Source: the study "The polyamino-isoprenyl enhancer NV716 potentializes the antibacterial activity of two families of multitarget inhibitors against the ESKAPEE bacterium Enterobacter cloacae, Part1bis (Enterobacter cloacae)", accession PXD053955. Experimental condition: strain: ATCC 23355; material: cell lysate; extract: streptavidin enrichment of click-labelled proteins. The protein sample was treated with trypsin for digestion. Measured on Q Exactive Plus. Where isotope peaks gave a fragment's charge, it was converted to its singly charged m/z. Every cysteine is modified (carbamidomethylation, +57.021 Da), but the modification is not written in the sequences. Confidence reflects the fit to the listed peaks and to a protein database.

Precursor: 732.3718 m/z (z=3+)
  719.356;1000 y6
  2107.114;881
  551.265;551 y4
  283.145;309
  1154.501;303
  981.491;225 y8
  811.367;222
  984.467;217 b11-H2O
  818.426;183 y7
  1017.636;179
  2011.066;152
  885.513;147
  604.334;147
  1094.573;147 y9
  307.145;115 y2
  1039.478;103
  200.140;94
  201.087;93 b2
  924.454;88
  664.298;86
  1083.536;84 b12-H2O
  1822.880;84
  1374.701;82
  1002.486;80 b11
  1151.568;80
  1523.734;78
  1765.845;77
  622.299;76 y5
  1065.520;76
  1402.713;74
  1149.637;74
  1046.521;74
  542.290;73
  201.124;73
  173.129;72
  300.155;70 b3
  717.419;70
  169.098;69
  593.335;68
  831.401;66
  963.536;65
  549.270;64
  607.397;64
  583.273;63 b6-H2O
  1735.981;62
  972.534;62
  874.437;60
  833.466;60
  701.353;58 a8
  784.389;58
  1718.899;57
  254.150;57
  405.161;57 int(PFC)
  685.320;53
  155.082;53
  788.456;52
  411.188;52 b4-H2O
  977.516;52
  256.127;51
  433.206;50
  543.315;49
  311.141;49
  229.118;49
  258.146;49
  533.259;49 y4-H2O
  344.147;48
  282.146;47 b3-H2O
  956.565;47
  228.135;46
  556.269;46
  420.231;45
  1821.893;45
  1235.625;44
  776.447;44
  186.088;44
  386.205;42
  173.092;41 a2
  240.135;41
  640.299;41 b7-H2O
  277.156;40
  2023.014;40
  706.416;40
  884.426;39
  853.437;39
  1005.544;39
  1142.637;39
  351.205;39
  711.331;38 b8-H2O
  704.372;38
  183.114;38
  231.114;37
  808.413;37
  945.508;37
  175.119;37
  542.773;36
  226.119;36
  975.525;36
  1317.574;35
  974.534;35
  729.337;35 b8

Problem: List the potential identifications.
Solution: EAVEATGATATVIYVPAPFCK (secure, 99%)